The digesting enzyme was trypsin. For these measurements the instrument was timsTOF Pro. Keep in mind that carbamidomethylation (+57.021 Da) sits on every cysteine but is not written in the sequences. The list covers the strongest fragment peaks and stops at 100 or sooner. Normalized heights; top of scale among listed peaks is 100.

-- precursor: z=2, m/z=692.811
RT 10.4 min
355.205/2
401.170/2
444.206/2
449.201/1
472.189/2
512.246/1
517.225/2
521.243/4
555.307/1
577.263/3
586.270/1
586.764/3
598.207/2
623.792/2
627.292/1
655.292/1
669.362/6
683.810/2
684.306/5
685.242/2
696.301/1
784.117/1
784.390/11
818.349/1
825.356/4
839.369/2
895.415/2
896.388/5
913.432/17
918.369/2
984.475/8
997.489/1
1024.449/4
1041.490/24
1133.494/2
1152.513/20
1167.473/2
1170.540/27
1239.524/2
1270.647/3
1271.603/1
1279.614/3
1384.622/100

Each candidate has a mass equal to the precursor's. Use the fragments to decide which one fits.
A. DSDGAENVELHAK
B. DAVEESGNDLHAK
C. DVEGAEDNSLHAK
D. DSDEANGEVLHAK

Selected: C, DVEGAEDNSLHAK.

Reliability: secure
Annotation:
| m/z | ion |
|---|---|
| 1384.622 | p |
| 1170.540 | y11 |
| 1041.490 | y10 |
| 1152.513 | y11-18 |
| 913.432 | y8 |
| 784.390 | y7 |
| 984.475 | y9 |
| 669.362 | y6 |
| 896.388 | y8-17 |
| 684.306 | p-17(2+) |
| 521.243 | y10(2+) |
| 1024.449 | y10-17 |
| 577.263 | y11-17(2+) |
| 1167.473 | b11 |
| 355.205 | y3 |
| 401.170 | b4 |
| 895.415 | y8-18 |
| 683.810 | p-18(2+) |
| 512.246 | y10-18(2+) |